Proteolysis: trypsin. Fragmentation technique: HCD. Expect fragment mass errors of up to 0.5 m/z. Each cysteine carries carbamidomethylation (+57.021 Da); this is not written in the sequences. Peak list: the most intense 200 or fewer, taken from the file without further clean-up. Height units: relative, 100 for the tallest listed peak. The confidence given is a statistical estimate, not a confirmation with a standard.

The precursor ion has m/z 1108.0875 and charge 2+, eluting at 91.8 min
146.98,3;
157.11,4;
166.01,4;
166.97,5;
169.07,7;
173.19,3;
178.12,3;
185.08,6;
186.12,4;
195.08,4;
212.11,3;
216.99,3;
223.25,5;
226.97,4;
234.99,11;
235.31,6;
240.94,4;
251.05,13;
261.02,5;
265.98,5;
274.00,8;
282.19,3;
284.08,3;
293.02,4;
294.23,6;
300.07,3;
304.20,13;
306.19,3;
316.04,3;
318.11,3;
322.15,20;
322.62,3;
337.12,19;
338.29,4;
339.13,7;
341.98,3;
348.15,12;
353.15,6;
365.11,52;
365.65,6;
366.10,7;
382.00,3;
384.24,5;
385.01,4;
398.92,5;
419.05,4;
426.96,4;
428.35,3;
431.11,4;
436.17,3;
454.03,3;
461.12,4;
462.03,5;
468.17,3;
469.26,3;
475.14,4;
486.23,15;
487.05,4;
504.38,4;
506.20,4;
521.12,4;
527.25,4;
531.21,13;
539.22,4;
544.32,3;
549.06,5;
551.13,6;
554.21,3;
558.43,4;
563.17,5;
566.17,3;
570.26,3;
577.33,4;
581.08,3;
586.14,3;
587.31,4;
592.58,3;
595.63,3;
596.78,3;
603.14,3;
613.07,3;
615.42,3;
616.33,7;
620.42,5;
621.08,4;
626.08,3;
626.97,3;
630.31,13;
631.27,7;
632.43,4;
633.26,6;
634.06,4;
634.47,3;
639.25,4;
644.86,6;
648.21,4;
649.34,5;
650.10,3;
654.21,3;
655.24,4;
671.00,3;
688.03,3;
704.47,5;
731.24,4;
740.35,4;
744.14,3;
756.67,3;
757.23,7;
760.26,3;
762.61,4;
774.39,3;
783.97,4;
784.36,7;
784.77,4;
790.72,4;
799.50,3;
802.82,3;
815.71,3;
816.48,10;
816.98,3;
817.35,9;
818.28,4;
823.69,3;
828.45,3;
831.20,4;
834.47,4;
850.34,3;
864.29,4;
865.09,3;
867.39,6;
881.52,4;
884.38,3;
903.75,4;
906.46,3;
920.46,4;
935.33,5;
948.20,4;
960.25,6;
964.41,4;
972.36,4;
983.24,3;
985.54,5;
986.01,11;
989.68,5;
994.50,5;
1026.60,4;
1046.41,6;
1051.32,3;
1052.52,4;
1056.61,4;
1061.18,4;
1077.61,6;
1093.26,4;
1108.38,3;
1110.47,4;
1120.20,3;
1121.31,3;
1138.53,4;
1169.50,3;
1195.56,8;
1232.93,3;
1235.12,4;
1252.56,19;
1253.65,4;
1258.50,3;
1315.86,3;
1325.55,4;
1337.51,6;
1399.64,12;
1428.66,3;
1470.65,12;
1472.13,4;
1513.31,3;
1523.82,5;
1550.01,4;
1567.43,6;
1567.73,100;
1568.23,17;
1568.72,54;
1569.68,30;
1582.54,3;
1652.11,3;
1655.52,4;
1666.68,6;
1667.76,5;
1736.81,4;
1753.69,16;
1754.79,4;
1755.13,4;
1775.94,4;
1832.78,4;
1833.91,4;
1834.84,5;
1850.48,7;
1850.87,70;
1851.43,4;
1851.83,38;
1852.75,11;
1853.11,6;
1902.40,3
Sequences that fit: {"(+43.01)-ALHPSVPAFGGSSFLAFPTLR": 0.85}
Monoisotopic mass: 2214.1586 Da
Error: +0.8 ppm
Matched intensity: 31%
Ion assignments: 1567.73 = y15, 1850.87 = y18, 365.11 = b3, 337.12 = a3, 1252.56 = y12, 1753.69 = y17, 486.23 = y4, 531.21 = b5-H2O, 630.31 = b6-H2O, 1470.65 = y14, 1399.64 = y13, 986.01 = y19-H2O++ or y19-NH3++, 816.48 = b8, 1195.56 = y11, 631.27 = b6-H2O M+1, 633.26 = y5, 487.05 = y4 M+1, 1736.81 = y17-NH3, 648.21 = b6, 1253.65 = y12 M+1, 1754.79 = y17 M+1, 1138.53 = y10, 468.17 = y4-H2O